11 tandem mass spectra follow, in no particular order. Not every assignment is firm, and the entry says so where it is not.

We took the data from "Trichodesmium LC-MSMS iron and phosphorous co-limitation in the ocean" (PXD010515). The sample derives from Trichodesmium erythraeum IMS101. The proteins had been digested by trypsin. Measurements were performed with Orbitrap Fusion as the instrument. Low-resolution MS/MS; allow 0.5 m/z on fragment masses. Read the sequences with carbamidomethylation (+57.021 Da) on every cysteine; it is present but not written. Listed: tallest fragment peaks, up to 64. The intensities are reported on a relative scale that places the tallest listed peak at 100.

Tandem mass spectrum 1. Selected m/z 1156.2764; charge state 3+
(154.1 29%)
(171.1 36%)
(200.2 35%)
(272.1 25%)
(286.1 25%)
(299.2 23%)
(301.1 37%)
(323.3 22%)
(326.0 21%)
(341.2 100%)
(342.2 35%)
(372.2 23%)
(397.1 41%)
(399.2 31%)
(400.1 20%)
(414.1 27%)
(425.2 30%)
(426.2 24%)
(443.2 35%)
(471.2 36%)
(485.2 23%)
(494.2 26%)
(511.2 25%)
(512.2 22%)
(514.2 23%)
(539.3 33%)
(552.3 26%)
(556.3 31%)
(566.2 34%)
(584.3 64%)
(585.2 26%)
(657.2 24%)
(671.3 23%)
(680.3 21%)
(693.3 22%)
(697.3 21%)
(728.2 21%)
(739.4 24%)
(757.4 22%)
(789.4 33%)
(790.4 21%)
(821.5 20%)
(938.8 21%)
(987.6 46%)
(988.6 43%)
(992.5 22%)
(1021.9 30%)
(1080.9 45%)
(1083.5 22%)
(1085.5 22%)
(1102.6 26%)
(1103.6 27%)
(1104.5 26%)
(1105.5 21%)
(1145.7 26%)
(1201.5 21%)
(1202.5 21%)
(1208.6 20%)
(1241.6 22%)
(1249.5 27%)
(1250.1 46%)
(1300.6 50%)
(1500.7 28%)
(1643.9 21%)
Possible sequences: {"GGADAVLIASNPLSTQDDVAASLVVDHGISVYAIK": "90%"}
Share of listed intensity explained: 33% | Protein's organism: Trichodesmium erythraeum | Stretches of unproven order: G1-D4, A9-N11, P12-A21, S22-L23, H27-I29, S30-V31, Y32-K35
Peak identities:
m/z 301.1: b4
m/z 372.2: b5
m/z 443.2: a6
m/z 471.2: b6
m/z 494.2: y4
m/z 552.3: y10(2+)
m/z 556.3: a7
m/z 566.2: b7-H2O
m/z 584.3: b7
m/z 585.2: b7 M+1
m/z 680.3: y6
m/z 697.3: b8
m/z 987.6: y9
m/z 1085.5: y10-NH3
m/z 1102.6: y10
m/z 1201.5: y11 or y23(2+)
m/z 1250.1: y24(2+)
m/z 1300.6: y12
m/z 1500.7: y14

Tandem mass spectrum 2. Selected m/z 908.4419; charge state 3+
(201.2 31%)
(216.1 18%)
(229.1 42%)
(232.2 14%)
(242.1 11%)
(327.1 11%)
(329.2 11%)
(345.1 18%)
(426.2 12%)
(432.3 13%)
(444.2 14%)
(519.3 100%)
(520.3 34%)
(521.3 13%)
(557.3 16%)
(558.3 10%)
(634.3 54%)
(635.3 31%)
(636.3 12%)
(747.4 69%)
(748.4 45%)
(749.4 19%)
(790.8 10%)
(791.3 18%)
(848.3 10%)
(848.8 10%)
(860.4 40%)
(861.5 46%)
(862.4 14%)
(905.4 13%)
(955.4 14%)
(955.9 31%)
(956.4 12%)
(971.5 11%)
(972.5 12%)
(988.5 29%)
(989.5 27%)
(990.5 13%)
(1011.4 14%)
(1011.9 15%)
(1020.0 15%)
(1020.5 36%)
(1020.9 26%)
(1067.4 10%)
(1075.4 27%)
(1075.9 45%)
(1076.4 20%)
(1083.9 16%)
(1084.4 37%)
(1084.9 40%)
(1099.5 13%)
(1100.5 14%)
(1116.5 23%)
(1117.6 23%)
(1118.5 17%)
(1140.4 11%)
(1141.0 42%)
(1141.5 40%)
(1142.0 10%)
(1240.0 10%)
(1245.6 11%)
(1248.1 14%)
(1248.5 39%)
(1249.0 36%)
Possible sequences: {"VESQLQETLDENAQQQLIDSSIGR with a sodium ion in place of a proton (+21.982 Da) (unlocalised)": "90%"}
Protein's organism: Trichodesmium erythraeum
Peak identities:
m/z 201.2: a2
m/z 229.1: b2
m/z 232.2: y2
m/z 345.1: y3
m/z 426.2: b4-H2O
m/z 432.3: y4
m/z 444.2: b4
m/z 519.3: y5
m/z 520.3: y5 M+1
m/z 557.3: b5
m/z 634.3: y6
m/z 747.4: y7
m/z 791.3: y14(2+)
m/z 848.3: y15(2+)
m/z 860.4: y8
m/z 905.4: y16(2+)
m/z 955.9: y17(2+)
m/z 971.5: y9-NH3
m/z 988.5: y9
m/z 1020.5: y18(2+)
m/z 1084.4: y19(2+)
m/z 1099.5: y10-NH3
m/z 1116.5: y10
m/z 1141.0: y20(2+)
m/z 1248.5: y22(2+)

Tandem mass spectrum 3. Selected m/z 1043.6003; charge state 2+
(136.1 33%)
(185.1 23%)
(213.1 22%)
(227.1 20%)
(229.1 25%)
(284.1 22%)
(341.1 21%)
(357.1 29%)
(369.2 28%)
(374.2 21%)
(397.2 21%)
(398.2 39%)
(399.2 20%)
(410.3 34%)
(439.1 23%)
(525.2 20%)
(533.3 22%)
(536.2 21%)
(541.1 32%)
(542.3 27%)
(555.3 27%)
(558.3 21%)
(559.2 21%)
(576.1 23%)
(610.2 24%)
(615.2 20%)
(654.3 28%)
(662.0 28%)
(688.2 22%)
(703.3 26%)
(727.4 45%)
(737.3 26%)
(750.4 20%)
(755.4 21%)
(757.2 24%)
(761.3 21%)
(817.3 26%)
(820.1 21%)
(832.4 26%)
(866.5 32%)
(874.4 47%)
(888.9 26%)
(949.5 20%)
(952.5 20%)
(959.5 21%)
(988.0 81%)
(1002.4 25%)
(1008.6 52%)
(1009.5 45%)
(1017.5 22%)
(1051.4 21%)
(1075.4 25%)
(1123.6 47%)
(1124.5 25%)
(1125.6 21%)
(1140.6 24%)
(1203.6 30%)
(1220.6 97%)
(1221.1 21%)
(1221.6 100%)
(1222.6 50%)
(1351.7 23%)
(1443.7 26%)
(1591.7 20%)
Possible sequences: {"LAVEQIVIPN(+0.98)GQPVELLPR": "55%", "LAVEQIVIPNGQ(+0.98)PVELLPR": "10%"}
Peak identities (first sequence):
m/z 185.1: b2
m/z 284.1: b3
m/z 541.1: b5
m/z 654.3: b6
m/z 866.5: b8
m/z 1008.6: y9
m/z 1123.6: y10
m/z 1124.5: y10 M+1
m/z 1203.6: y11-NH3
m/z 1220.6: y11

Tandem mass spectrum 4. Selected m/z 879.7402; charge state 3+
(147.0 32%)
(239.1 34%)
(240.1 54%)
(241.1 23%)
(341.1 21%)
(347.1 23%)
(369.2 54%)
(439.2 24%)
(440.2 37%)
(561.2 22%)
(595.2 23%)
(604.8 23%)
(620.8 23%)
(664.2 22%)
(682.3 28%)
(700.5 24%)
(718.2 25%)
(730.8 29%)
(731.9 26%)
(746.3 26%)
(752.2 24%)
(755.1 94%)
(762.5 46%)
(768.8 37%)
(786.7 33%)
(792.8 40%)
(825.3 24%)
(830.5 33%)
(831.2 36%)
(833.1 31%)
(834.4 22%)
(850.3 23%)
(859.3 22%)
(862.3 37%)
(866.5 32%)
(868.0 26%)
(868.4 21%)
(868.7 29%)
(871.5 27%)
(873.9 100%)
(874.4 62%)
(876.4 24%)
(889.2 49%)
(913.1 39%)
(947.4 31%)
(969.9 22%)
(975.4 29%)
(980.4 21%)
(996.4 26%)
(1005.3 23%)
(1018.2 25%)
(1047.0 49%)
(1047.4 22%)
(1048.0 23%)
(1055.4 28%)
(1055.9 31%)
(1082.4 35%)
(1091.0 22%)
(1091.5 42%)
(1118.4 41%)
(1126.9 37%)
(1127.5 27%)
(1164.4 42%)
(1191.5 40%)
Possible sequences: {"QQEAATALAEQQQNLTQAQAEAEK with a calcium ion in place of two protons (+37.947 Da); the site is not settled": "90%"}
Protein's organism: Trichodesmium erythraeum
Peak identities:
m/z 147.0: y1
m/z 239.1: b2-H2O or y4(2+)
m/z 347.1: y3
m/z 439.2: b4-H2O
m/z 682.3: b7-H2O
m/z 718.2: b13(2+)
m/z 746.3: y7
m/z 868.4: y15-H2O(2+)
m/z 873.9: precursor-H2O(3+)
m/z 874.4: y8
m/z 913.1: y16(2+)
m/z 969.9: y17(2+)
m/z 975.4: y9
m/z 1005.3: y18(2+)
m/z 1055.9: y19(2+)
m/z 1091.5: y20(2+)
m/z 1126.9: y21(2+)
m/z 1191.5: y22(2+)

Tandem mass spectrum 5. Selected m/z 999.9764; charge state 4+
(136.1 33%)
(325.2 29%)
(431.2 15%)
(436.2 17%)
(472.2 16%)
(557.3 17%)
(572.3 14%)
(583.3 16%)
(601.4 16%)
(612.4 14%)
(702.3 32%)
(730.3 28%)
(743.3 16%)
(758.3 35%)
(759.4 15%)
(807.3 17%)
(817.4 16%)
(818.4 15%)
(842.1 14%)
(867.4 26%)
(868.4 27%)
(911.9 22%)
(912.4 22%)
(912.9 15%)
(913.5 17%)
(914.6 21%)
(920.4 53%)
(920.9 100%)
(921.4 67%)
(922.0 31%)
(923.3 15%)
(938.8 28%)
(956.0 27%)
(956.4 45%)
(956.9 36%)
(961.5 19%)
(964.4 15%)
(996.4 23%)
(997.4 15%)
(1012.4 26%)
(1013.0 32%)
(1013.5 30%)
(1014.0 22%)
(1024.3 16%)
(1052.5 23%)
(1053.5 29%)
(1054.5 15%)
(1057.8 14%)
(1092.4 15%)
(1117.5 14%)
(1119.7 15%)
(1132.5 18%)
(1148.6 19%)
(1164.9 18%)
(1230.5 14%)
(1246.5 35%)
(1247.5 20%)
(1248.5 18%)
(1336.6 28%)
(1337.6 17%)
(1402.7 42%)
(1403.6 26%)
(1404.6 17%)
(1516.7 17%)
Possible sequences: {"GTEATDMETLSESDAYGTLIAPNLIGVNHQHFFNFR at M+1": "35%", "GTEATDMETLSESDAYGTLIAPN(+0.98)LIGVNHQHFFNFR": "30%", "GTEATDMETLSESDAYGTLIAPNLIGVN(+0.98)HQHFFNFR": "20%", "GTEATDMETLSESDAYGTLIAPNLIGVNHQ(+0.98)HFFNFR": "5%"}
Protein's organism: Trichodesmium erythraeum
Peak identities (first sequence):
m/z 136.1: imm Y
m/z 436.2: y3
m/z 557.3: b6-H2O
m/z 583.3: y4
m/z 702.3: y11(2+)
m/z 730.3: y5
m/z 758.3: y12(2+)
m/z 807.3: a8
m/z 817.4: b8-H2O
m/z 867.4: y6
m/z 920.4: y15(2+)
m/z 921.4: b18-H2O(2+)
m/z 956.4: y16(2+)
m/z 1013.0: y17(2+)
m/z 1119.7: y19(2+)
m/z 1132.5: y8
m/z 1148.6: y20(2+)
m/z 1246.5: y9
m/z 1402.7: y11
m/z 1403.6: y11 M+1

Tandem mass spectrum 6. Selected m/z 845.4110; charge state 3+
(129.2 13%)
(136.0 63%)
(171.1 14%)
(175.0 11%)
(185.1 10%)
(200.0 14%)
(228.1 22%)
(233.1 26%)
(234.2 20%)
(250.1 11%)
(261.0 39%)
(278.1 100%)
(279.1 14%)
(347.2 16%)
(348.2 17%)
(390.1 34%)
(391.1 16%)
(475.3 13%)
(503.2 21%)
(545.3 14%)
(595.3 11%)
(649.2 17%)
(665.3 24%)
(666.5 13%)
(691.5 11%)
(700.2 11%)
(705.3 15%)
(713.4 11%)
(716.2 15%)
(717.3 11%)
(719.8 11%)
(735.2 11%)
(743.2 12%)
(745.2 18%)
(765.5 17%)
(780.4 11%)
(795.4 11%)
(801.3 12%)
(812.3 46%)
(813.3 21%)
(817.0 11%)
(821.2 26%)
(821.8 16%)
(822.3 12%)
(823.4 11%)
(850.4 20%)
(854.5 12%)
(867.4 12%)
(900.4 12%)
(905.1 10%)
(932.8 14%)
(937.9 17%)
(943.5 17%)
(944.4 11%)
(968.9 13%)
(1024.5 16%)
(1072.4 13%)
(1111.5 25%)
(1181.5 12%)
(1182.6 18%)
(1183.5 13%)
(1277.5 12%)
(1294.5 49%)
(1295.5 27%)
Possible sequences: {"YNLPYELPLHPDNTSN(+0.98)GNFLSK": "80%", "YNLPYELPLHPDNTSNGN(+0.98)FLSK": "15%"}
Protein's organism: Trichodesmium erythraeum
Peak identities (first sequence):
m/z 136.0: imm Y
m/z 234.2: y2
m/z 250.1: a2
m/z 261.0: b2-NH3
m/z 278.1: b2
m/z 347.2: y3
m/z 665.3: y6
m/z 666.5: y6 M+1
m/z 780.4: y7 or b6
m/z 812.3: y15-H2O(2+)
m/z 821.8: y15(2+)
m/z 850.4: y8-NH3
m/z 867.4: y8
m/z 1024.5: y18(2+)
m/z 1072.4: y19(2+)
m/z 1294.5: y12
m/z 1295.5: y12 M+1

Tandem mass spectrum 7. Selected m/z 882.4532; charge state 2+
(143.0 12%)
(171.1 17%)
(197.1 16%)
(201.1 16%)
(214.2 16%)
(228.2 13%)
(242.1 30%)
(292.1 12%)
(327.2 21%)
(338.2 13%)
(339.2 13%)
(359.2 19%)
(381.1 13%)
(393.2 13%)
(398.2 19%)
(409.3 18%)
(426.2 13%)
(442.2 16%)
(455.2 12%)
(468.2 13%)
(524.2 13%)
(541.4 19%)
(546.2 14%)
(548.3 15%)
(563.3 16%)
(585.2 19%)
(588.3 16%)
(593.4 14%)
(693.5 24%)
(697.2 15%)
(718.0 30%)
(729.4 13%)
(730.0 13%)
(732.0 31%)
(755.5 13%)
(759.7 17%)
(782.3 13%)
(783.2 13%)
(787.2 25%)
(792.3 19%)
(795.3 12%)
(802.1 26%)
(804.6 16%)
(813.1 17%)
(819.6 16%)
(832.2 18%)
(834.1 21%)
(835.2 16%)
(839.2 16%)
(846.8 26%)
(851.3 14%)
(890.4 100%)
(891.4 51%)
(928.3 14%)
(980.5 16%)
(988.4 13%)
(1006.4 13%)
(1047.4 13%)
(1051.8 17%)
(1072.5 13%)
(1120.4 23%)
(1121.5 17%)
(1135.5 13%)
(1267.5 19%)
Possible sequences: {"AVAAALFNDPN(+0.98)LVEYR": "60%", "AVAAALFN(+0.98)DPNLVEYR": "10%"}
Peak identities (first sequence):
m/z 143.0: a2
m/z 171.1: b2
m/z 214.2: a3
m/z 242.1: b3
m/z 338.2: y2
m/z 988.4: y8-H2O
m/z 1006.4: y8
m/z 1120.4: y9
m/z 1121.5: y9 M+1
m/z 1267.5: y10

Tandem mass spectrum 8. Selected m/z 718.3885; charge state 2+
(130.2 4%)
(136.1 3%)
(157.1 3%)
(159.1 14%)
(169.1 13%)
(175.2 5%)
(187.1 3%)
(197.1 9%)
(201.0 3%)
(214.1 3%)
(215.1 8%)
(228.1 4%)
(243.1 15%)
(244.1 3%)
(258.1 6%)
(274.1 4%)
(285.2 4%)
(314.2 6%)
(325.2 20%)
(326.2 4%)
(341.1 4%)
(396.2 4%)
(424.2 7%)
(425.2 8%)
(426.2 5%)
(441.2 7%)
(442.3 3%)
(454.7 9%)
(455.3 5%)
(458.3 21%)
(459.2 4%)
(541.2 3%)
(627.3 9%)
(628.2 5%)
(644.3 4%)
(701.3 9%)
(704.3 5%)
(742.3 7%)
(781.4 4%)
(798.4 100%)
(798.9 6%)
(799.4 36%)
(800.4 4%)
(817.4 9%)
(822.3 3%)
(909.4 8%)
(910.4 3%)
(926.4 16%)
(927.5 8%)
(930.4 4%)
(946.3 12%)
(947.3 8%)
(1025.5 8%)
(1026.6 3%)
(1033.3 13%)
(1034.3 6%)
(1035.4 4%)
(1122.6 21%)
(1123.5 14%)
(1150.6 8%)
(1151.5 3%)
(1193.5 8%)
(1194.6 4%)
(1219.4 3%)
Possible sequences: {"LEAPVQPGWPSVR": "99%"}
Share of listed intensity explained: 57% | Protein's organism: Trichodesmium erythraeum | Stretches of unproven order: L1-E2, P10-S11
Peak identities:
m/z 157.1: y1-H2O
m/z 159.1: imm W
m/z 175.2: y1
m/z 215.1: a2
m/z 243.1: b2
m/z 274.1: y2
m/z 314.2: b3
m/z 441.2: y4-NH3
m/z 442.3: y4-NH3 M+1
m/z 454.7: y8-H2O(2+)
m/z 458.3: y4
m/z 459.2: y4 M+1
m/z 627.3: y5-NH3
m/z 628.2: y5-NH3 M+1
m/z 644.3: y5
m/z 701.3: y6
m/z 781.4: y7-NH3
m/z 798.4: y7
m/z 909.4: y8-NH3
m/z 910.4: y8-NH3 M+1
m/z 926.4: y8
m/z 927.5: y8 M+1
m/z 1025.5: y9
m/z 1026.6: y9 M+1
m/z 1122.6: y10
m/z 1123.5: y10 M+1
m/z 1193.5: y11
m/z 1194.6: y11 M+1

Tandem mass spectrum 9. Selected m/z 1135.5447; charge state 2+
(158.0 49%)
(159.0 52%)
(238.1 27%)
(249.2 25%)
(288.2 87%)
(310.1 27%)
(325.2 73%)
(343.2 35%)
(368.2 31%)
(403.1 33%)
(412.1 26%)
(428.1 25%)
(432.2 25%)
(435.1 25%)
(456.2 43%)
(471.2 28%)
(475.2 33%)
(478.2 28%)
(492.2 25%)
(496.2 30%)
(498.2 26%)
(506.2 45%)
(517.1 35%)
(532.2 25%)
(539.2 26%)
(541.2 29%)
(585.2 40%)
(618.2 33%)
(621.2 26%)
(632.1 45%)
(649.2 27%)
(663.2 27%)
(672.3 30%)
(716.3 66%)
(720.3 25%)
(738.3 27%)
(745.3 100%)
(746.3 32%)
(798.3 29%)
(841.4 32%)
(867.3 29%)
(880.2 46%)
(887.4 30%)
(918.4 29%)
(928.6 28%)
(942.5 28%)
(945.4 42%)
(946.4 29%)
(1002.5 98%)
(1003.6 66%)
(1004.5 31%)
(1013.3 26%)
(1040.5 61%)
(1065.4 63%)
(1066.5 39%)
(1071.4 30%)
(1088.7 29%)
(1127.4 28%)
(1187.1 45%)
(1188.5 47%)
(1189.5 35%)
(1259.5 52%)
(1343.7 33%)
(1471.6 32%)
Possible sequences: {"ITQYIDEM(+15.99)AWGTVGGIDDLR at M+1": "90%"}
Share of listed intensity explained: 38% | Protein's organism: Trichodesmium erythraeum | Stretches of unproven order: I1-Q3, I5-M8, T12-V13, G14-D17, L19-R20
Peak identities:
m/z 159.0: imm W
m/z 288.2: y2
m/z 325.2: b3-H2O
m/z 343.2: b3
m/z 403.1: y3
m/z 478.2: a4
m/z 506.2: b4
m/z 716.3: b6-H2O
m/z 745.3: y7
m/z 746.3: y7 M+1
m/z 945.4: y9
m/z 946.4: y9 M+1
m/z 1002.5: y10
m/z 1003.6: y10 M+1
m/z 1188.5: y11
m/z 1189.5: y11 M+1
m/z 1259.5: y12

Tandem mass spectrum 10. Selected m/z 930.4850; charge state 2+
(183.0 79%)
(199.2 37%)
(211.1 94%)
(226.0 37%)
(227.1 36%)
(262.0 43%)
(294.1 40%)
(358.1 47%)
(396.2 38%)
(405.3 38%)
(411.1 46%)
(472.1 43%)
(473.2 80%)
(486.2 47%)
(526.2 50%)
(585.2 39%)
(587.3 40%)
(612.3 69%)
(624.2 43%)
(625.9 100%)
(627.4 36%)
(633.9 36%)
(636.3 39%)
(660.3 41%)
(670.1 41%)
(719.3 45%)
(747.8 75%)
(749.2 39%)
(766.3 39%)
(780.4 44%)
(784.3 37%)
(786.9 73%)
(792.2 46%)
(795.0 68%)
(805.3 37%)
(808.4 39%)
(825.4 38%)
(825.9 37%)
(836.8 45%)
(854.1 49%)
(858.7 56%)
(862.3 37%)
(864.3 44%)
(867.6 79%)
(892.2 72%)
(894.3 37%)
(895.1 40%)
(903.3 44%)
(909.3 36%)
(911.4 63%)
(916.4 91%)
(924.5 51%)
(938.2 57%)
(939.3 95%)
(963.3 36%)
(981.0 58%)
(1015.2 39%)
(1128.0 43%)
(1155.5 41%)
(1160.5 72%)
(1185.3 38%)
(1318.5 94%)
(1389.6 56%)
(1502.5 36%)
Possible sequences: {"PIFNAGTGSVLQSDGQIR": "60%"}
Peak identities:
m/z 183.0: a2
m/z 211.1: b2
m/z 358.1: b3
m/z 472.1: b4
m/z 473.2: y4
m/z 526.2: b5-NH3
m/z 825.4: y16(2+)
m/z 916.4: y8
m/z 1502.5: y15

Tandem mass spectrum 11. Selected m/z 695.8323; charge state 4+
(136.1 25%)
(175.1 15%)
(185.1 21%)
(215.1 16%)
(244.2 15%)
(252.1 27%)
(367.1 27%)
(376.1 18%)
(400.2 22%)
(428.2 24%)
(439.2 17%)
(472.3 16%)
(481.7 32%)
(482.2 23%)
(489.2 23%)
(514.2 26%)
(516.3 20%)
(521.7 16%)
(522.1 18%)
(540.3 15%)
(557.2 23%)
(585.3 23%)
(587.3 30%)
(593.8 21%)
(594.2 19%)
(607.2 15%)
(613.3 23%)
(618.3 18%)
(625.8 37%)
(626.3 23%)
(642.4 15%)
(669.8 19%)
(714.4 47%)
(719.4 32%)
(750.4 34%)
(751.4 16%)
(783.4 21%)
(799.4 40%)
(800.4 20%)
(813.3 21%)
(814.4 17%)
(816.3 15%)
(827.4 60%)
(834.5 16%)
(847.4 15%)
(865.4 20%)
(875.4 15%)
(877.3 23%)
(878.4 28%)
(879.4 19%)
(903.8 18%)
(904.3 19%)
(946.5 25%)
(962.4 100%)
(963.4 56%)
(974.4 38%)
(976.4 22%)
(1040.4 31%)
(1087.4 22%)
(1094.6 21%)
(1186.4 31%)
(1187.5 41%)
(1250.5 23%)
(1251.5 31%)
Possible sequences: {"LRNGN(+0.98)GTIFPNSEEPIYGTHYM(+15.99)PR": "50%", "LRN(+0.98)GNGTIFPNSEEPIYGTHYM(+15.99)PR": "45%"}
Protein's organism: Trichodesmium erythraeum
Peak identities (first sequence):
m/z 136.1: imm Y
m/z 175.1: y1
m/z 252.1: b2-H2O
m/z 367.1: b3-NH3
m/z 439.2: y7(2+)
m/z 585.3: a6
m/z 613.3: b6
m/z 625.8: y10(2+)
m/z 714.4: b7
m/z 719.4: y5
m/z 799.4: a8 or y21(3+)
m/z 827.4: b8
m/z 877.3: y7
m/z 904.3: y15(2+)
m/z 946.5: a9
m/z 974.4: b9
m/z 1040.4: y8
m/z 1250.5: y10